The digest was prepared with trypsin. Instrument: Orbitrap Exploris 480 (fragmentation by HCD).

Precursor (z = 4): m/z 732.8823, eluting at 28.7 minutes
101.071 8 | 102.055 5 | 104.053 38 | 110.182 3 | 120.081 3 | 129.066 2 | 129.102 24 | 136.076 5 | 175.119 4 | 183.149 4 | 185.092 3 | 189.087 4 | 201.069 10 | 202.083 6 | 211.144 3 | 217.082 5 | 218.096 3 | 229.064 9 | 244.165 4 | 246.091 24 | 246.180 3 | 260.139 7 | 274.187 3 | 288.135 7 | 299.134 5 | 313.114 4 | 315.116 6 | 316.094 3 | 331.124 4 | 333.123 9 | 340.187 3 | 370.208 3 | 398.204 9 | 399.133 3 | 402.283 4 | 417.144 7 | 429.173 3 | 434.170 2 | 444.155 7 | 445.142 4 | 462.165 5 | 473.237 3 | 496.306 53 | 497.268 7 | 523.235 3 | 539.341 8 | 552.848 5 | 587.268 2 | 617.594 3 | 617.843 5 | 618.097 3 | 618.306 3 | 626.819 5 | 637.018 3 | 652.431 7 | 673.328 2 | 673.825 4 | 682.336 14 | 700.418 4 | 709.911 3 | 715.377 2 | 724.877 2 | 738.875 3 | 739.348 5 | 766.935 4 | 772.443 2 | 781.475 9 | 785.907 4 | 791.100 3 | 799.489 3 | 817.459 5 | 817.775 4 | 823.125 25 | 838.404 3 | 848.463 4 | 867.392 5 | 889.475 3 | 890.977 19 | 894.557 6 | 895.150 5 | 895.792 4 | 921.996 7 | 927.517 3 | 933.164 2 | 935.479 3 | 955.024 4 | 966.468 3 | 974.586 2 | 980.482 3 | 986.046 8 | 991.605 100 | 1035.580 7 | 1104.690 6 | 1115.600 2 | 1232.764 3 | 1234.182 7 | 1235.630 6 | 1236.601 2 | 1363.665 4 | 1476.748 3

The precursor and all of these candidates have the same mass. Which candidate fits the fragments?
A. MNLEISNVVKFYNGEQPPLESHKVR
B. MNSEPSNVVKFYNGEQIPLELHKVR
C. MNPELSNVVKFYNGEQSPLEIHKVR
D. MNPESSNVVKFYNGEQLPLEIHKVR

Option: B; peptide: MNSEPSNVVKFYNGEQIPLELHKVR.

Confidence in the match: confident
Peak labels:
- y(1)+, 175.119
- y(2)+, 274.187
- y(3)+, 402.283
- y(4)+, 539.341
- y(5)+, 652.431
- y(6)+, 781.475
- y(7)+, 894.557
- y(8)+, 991.605
- y(8)++, 496.306
- y(9)+, 1104.690
- y(9)++, 552.848
- y(12)++, 709.911
- y(13)++, 766.935
- y(14)++, 848.463
- y(15)++, 921.996
- y(16)++, 986.046
- y(17)++, 1035.580
- y(21)++, 1234.182
- y(21)+++, 823.125
- y(23)+++, 895.150
- y(24)+++, 933.164
- b(2)+, 246.091
- b(3)+, 333.123
- b(4)+, 462.165
- y(8)-NH3+, 974.586
- b(2)-NH3+, 229.064
- b(3)-H2O+, 315.116
- b(3)-NH3+, 316.094
- b(4)-H2O+, 444.155
- b(4)-NH3+, 445.142
- a(2)+, 218.096
- a(4)+, 434.170
- internal-IP-CO, 183.149
- internal-PS, 185.092
- internal-SE-CO, 189.087
- internal-NS, 202.083
- internal-IP, 211.144
- internal-SE, 217.082
- internal-PSN, 299.134
- internal-NSE-H2O, 313.114
- internal-NSE, 331.124
- internal-PLE, 340.187
- internal-PSNV, 398.204
- internal-NGEQ, 429.173
- Q immonium, 101.071
- E immonium, 102.055
- M immonium, 104.053
- F immonium, 120.081
- Y immonium, 136.076